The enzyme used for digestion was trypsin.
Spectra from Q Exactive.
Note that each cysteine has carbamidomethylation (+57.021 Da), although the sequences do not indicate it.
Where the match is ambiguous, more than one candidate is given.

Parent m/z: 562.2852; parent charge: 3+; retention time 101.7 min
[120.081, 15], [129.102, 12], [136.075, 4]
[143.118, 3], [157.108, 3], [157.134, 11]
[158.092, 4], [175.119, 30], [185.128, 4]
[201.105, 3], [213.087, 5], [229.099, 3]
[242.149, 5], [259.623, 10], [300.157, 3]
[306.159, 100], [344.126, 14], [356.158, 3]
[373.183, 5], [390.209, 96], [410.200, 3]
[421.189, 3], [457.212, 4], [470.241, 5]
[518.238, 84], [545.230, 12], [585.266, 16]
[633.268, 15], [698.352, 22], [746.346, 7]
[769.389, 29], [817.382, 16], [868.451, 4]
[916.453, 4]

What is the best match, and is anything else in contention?
- DPMIQLAVALDPDMR, 99%

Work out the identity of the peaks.
y1-H2O (157.108), internal LA-CO (157.134), y1-NH3 (158.092), y1 (175.119), internal LA (185.128), internal PM-CO (201.105), b2 (213.087), internal PM (229.099), internal IQ (242.149), y4++ (259.623), internal ALD (300.157), y2 (306.159), b3 (344.126), y3 (421.189), b4 (457.212), internal PMIQ (470.241), y4 (518.238), b5 (585.266), y5 (633.268), b6 (698.352), y6 (746.346), b7 (769.389), y7 (817.382), b8 (868.451), y8 (916.453)

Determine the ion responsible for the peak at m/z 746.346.
m/z 746.346 is labelled y6, which refers to the last 6 residues (LDPDMR), charge 1+.